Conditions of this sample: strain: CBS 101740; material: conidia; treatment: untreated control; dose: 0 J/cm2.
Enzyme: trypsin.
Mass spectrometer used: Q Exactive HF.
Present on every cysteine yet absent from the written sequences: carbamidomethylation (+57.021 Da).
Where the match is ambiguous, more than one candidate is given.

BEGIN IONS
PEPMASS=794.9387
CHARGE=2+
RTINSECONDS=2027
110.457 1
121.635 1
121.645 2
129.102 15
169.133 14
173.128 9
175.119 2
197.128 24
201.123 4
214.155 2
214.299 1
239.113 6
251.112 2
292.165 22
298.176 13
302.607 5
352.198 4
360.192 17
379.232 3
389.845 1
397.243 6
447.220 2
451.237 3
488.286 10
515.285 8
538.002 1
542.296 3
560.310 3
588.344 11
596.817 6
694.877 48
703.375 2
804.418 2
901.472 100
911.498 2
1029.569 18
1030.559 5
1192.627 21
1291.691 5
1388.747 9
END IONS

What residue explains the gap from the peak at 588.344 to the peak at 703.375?
The difference is 115.031, which corresponds to aspartate (D), residue mass 115.027.

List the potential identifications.
- SLPVYKPTDAAVATR | confident

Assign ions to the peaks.
175.119 y1, 588.344 y6, 703.375 y7, 804.418 y8, 901.472 y9, 451.237 y9++, 1029.569 y10, 515.285 y10++, 1192.627 y11, 596.817 y11++, 1291.691 y12, 1388.747 y13, 694.877 y13++, 201.123 b2, 298.176 b3, 397.243 b4, 560.310 b5, 379.232 b4-H2O, 542.296 b5-H2O, 173.128 a2, 169.133 internal PV-CO, 197.128 internal PV, 292.165 internal YK, 360.192 internal PVY, 488.286 internal PVYK

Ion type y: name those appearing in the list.
y1, y6, y7, y8, y9, y10, y11, y12 and y13.